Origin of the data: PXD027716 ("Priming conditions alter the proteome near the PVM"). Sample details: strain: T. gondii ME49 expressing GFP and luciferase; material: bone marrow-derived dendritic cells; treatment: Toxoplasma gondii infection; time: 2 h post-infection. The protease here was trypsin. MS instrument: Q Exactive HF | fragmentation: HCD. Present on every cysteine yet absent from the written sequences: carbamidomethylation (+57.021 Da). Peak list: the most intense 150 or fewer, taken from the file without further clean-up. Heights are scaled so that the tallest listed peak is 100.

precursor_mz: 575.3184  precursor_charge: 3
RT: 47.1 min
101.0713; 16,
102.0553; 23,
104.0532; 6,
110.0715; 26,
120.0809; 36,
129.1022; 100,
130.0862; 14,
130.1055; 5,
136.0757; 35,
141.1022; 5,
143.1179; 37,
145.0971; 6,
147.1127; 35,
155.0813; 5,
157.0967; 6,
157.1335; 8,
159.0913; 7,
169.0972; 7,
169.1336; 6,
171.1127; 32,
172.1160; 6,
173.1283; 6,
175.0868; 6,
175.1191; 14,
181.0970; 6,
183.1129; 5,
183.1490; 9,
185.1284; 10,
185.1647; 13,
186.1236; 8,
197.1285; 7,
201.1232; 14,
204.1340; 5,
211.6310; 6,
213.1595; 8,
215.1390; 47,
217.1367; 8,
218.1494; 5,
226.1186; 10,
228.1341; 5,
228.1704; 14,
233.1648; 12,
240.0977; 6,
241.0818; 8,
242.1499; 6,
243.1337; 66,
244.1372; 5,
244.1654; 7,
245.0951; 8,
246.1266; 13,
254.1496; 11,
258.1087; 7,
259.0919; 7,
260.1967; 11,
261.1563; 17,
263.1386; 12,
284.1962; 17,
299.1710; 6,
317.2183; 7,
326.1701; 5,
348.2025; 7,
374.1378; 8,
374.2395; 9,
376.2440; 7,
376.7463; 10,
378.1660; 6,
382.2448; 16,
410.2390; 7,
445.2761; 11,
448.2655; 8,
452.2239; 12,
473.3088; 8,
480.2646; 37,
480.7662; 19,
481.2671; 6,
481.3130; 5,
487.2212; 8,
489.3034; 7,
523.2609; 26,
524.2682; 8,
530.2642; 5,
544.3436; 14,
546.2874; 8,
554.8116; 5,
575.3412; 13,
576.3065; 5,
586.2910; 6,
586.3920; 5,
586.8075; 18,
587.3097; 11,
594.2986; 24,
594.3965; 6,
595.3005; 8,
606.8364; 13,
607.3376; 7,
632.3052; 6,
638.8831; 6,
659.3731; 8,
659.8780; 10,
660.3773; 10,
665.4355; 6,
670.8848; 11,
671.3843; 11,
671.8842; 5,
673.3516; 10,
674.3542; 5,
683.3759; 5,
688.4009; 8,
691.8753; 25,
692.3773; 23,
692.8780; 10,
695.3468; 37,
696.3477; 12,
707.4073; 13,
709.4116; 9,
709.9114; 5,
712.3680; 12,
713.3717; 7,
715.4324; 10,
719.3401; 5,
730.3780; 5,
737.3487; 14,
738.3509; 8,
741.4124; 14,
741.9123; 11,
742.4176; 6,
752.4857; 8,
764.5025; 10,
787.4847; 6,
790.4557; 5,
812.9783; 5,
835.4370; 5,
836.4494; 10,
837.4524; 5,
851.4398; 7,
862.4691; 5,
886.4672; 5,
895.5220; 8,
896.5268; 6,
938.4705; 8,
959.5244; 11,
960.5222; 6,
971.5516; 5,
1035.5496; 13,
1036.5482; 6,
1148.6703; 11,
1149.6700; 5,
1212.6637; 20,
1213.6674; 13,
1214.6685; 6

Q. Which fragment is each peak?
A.
101.0713	imm Q
102.0553	imm E
104.0532	imm M
110.0715	imm H
129.1022	y1-H2O
130.0862	y1-NH3
130.1055	y1-H2O M+1
147.1127	y1
215.1390	a2
243.1337	b2
244.1372	b2 M+1
260.1967	y2
326.1701	int EVP
348.2025	int PLH
489.3034	y4
554.8116	y10-CH4SO(2+)
586.8075	y10(2+)
587.3097	y10(2+) M+1
659.8780	y12-CH4SO(2+)
660.3773	y12-CH4SO(2+) M+1
688.4009	y6
691.8753	y12(2+)
692.3773	y12(2+) M+1
692.8780	y12(2+) M+2
709.4116	y13-CH4SO(2+)
709.9114	y13-CH4SO(2+) M+1
741.4124	y13(2+)
741.9123	y13(2+) M+1
742.4176	y13(2+) M+2
835.4370	y7
971.5516	y9-CH4SO
1035.5496	y9
1036.5482	y9 M+1

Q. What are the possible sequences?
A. IEVPLHSLM(+15.99)AQTQLK (confidence 0.99)
Likely interfering peptide: VAIVKPGVPM(+15.99)EIVLNK (3+, m/z 575.01): b2 171.1127, y2 261.1563, b3 284.1962, y3 374.2395, y4 473.3088, y5 586.3920, b7 665.4355, y6 715.4324, b8 764.5025, y7 862.4691, y8 959.5244, y11 1212.6637